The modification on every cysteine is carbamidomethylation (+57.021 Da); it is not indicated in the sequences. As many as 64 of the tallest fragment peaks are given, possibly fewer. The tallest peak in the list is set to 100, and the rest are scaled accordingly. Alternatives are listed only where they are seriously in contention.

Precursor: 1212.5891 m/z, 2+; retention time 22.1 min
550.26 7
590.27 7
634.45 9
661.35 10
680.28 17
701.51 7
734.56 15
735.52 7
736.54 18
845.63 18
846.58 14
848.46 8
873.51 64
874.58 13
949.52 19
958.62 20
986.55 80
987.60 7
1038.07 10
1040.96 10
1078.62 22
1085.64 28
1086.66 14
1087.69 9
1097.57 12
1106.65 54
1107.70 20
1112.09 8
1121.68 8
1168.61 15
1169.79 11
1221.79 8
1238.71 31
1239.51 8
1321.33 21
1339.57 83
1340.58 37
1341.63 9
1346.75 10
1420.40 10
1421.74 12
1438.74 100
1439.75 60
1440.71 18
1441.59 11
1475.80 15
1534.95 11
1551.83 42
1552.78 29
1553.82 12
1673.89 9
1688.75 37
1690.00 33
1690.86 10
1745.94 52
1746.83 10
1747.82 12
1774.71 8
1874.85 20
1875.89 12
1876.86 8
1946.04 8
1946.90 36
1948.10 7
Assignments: 734.56 (y6); 848.46 (y7 +N); 949.52 (y8 +T); 1078.62 (y9 +E); 1238.71 (y10 +C); 1339.57 (y11 +T); 1438.74 (y12 +V); 1551.83 (y13 +I); 1688.75 (y14 +H); 1745.94 (y15 +G); 1874.85 (y16 +E); 1946.04 (y17 +A); 1038.07 (y18^2+ +E); 1106.65 (y19^2+ +H); 550.26 (b5); 736.54 (b7 +EG); 873.51 (b8 +H); 986.55 (b9 +I); 1085.64 (b10 +V); 1346.75 (b12 +TC); 1475.80 (b13 +E); 1221.79 (y10-NH3); 1421.74 (y12-NH3); 1097.57 (y19-H2O^2+); 1168.61 (b11-H2O); 1673.89 (b15-NH3); 958.62 (a9); 661.35 (b6-H2O or y11-H2O^2+); 735.52 (y6 isotope); 874.58 (b8 isotope); 987.60 (b9 isotope); 1086.66 (b10 isotope); 1169.79 (b11-H2O isotope); 1239.51 (y10 isotope); 1340.58 (y11 isotope); 1439.75 (y12 isotope); 1552.78 (y13 isotope); 1746.83 (y15 isotope); 1875.89 (y16 isotope)
Matches: {"VLHEAEGHIVTCETNTGEVYR[Label:13C(6)15N(4)]": "99%"}
Modified residues: a heavy SILAC label on R21
Molecular formula: C96[13C]6H160N26[15N]4O36S
Mass error: +9.1 ppm
Bonds covered: 14 of 20
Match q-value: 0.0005
Measured neutral mass: 2423.164 Da
Order taken from the database: V1-L2, T16-R21

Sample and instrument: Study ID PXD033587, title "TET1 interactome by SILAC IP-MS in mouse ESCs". Taxon: Mus musculus. Sample conditions: material: embryonic stem cells; silac mix: empty vector IP (light) vs Tet1 FLAG IP (heavy). Digested with trypsin. Instrument = LTQ Orbitrap Velos; fragmentation = CID. Fragment masses are of low resolution, good to about 0.5 m/z.